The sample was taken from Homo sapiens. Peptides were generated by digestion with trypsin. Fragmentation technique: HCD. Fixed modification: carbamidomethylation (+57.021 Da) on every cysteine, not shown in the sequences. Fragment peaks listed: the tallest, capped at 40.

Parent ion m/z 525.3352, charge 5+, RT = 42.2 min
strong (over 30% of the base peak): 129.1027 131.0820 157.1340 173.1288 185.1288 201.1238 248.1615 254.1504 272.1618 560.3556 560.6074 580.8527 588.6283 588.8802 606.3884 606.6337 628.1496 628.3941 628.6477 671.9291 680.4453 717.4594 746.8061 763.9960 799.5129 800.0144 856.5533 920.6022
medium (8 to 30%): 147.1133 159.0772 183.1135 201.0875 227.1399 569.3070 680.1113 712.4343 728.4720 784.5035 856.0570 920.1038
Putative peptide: LSALAEAKKLAAITKLRAKGQVLTK - 99%
Modified residues: none; Molecular formula: C118H216N34O32; Calculated mass: 2621.6320 Da; Explained intensity: 55%; Bonds covered: 12 of 24; From protein: Protein MCM10 homolog (MCM10, Q7L590); Order not fixed by the main ion series: L1-S2, A5-E6, A7-K8, T14-L23
Annotation: y_21+++ = 746.8061, y_1-H2O+ = 129.1027, a_2+ = 173.1288, y_12++ = 671.9291, y_15++ 13C = 800.0144, y_14++ = 763.9960, y_17++ 13C = 920.6022, y_16++ 13C = 856.5533, y_15++ = 799.5129, y_19+++ 13C = 680.4453, y_2+ = 248.1615, b_3+ = 272.1618, b_2+ = 201.1238, b_3-H2O+ = 254.1504, y_22+++ = 784.5035, y_13++ = 728.4720, b_2-H2O+ = 183.1135, y_16++ = 856.0570, y_19+++ = 680.1113, y_1+ = 147.1133, y_17++ = 920.1038